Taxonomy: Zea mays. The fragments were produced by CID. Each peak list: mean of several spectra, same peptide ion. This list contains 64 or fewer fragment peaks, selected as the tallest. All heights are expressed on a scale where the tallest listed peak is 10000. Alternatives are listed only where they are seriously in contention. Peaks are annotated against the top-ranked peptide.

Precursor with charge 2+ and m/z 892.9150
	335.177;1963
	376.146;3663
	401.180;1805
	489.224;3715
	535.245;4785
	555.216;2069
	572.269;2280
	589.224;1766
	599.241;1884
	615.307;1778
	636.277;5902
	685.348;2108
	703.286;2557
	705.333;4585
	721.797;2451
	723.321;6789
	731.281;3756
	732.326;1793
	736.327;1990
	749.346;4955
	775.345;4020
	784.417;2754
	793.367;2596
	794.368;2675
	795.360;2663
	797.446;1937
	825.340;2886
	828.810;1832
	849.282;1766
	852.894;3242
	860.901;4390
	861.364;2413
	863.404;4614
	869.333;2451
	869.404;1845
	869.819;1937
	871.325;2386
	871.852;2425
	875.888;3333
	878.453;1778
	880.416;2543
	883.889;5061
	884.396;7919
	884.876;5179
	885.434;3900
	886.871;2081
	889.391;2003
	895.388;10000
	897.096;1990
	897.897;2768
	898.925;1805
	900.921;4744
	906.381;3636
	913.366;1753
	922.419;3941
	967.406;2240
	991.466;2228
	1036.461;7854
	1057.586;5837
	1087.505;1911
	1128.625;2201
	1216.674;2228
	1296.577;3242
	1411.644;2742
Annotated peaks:
ion	m/z
y(4)	535.245
y(6) +ST	723.321
y(7) +A	794.368
y(8) +Q	922.419
y(9) +N	1036.461
y(11) +M(ox)I	1296.577
y(12)++ +I	705.333
b(3) +M(ox)VE	376.146
b(4) +I	489.224
b(5) +M(ox)	636.277
b(6) +I	749.346
b(7) +N	863.404
b(8) +Q	991.466
b(5)-CH4SO	572.269
b(6)-CH4SO	685.348
parent-CH4SO++	860.901
parent-H2O++	883.889
parent-NH3++	884.396
int. NQAS	401.180
y(7) isotope	795.360
Call: M(ox)VEIM(ox)INQASTC(cam)DLK
Posterior probability: 0.99
Theoretical neutral mass: 1783.8154 Da
Backbone bonds with an ion: 8 of 14